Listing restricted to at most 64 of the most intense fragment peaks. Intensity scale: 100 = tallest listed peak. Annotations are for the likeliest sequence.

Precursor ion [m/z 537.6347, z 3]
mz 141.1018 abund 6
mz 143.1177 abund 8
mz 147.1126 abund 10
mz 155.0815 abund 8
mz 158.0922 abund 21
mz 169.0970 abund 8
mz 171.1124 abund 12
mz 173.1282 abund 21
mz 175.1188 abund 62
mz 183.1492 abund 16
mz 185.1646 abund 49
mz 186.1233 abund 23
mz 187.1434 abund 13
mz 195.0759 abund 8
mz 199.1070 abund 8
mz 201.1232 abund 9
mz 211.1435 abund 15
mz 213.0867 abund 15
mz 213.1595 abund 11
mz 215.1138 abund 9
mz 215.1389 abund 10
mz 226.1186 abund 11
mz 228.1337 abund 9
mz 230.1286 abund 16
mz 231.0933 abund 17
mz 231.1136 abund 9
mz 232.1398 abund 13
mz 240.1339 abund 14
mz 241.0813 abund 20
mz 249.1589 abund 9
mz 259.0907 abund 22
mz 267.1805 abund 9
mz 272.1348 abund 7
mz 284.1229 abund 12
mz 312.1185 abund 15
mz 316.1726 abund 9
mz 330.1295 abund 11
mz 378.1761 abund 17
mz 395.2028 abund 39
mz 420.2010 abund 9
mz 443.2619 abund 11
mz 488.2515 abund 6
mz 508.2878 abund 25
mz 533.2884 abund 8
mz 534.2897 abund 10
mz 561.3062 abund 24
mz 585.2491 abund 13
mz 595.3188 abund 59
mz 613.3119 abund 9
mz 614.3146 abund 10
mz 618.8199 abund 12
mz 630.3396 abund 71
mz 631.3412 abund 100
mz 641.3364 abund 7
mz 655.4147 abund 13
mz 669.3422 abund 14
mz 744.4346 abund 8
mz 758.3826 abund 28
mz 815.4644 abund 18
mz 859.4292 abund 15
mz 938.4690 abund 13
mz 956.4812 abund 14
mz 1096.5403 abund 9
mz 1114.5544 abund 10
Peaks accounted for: 175.1188 -> y1 +R | 232.1398 -> y2 +G | 395.2028 -> y3 +Y | 508.2878 -> y4 +I | 595.3188 -> y5 +S | 758.3826 -> y6 +Y | 859.4292 -> y7 +T | 956.4812 -> y8 +P | 1114.5544 -> y10 +SA | 213.1595 -> b2 +VI | 655.4147 -> b7 | 158.0922 -> y1-NH3 | 215.1138 -> y2-NH3 | 378.1761 -> y3-NH3 | 938.4690 -> y8-H2O | 1096.5403 -> y10-H2O | 185.1646 -> a2
Interpretation: VIGKVSAPTYSIYGR
Confidence: firm, 99%
Other candidates: -
Chemical formula: C74H119N19O21 | Precursor mass error: -0.3 ppm | Backbone bonds with an ion: 10 of 14 | Protein match: Ciliary microtubule associated protein 1B (CIMAP1B, F6RTQ9) | Location: 224-238 | Precursor neutral mass: 1609.882 Da
Another precursor seems to contribute: EEALPLMNR, charge 2, m/z 536.78; its peaks: 259.0907 -> b2 | 330.1295 -> b3 | 420.2010 -> y3 | 533.2884 -> y4 | 630.3396 -> y5

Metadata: Organism: Equus caballus. The enzyme used for digestion was trypsin. Fragmentation mode: HCD.